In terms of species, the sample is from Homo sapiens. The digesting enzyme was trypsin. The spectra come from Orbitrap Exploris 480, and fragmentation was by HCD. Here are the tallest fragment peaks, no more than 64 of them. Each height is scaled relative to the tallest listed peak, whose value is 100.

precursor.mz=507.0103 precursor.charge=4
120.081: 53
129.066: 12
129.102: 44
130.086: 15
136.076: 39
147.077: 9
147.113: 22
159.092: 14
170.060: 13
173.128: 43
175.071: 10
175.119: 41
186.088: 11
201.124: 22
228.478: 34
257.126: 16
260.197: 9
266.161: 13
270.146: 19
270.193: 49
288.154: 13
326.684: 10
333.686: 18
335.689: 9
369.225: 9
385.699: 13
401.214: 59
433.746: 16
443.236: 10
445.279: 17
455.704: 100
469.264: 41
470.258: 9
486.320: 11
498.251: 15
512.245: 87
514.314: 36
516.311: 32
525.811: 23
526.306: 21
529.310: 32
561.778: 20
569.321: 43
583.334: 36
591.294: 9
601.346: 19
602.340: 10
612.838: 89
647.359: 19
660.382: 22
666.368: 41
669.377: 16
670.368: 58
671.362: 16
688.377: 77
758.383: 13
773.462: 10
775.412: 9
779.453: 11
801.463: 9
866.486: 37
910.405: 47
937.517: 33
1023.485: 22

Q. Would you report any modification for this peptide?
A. No, nothing to report.

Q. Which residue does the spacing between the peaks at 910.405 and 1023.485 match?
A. The residue mass of leucine or isoleucine (L/I) is 113.084, which matches the gap of 113.080.

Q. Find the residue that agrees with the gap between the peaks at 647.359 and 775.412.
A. The residue mass of glutamine (Q) is 128.059, which matches the gap of 128.053.

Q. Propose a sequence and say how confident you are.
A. HASREEAELVQQMAANIK
Posterior probability: 0.99

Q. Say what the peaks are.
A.
  147.113 y1+
  260.197 y2+
  445.279 y4+
  516.311 y5+
  647.359 y6+
  775.412 y7+
  910.405 b8+
  455.704 b8++
  1023.485 b9+
  512.245 b9++
  561.778 b10++
  129.102 y1-H2O+
  130.086 y1-NH3+
  758.383 y7-NH3+
  257.126 internal AAN
  470.258 internal ELVQ
Likely also present: RLPFSSLSSLASLHKPER (4+, m/z 507.04): y1+ 175.119, b2+ 270.193, y3+ 401.214, b4+ 514.314, y4+ 529.310, b5+ 601.346, y5+ 666.368, b6+ 688.377, y6+ 779.453, b7+ 801.463, y7+ 866.486, y8+ 937.517